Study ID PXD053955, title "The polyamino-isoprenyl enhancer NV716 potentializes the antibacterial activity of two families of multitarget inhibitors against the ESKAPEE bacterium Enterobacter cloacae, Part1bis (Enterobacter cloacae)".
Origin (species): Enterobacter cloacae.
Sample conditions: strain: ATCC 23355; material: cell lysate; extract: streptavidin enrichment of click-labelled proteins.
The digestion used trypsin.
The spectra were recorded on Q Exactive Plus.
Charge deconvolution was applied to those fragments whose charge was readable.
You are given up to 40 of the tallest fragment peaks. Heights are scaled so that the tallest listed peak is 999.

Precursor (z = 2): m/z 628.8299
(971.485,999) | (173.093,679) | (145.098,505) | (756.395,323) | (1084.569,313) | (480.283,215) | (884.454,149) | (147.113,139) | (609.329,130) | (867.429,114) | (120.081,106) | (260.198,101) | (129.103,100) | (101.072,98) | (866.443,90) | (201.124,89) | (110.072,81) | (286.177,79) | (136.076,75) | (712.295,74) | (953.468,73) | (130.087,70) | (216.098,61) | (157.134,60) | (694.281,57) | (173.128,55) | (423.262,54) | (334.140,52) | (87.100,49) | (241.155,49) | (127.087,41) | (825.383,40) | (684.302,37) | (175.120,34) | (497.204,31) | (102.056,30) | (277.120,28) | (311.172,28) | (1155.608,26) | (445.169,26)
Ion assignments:
147.11 y1
260.20 y2
423.26 y3
480.28 y4
609.33 y5
756.40 y6
884.45 y7
971.49 y8
1084.57 y9
1155.61 y10
173.09 b2
286.18 b3
129.10 y1-18
130.09 y1-17
866.44 y7-18
867.43 y7-17
953.47 y8-18
145.10 a2
173.13 IS-28 internal
201.12 IS internal
216.10 SQ internal
277.12 FE internal
334.14 FEG internal
497.20 FEGY internal
101.07 imm. Q
102.06 imm. E
120.08 imm. F
136.08 imm. Y
Hits: {"TAISQFEGYIK": 0.99}
Mass error: +0.3 ppm
Matched intensity: 89%
Measured neutral mass: 1255.645 Da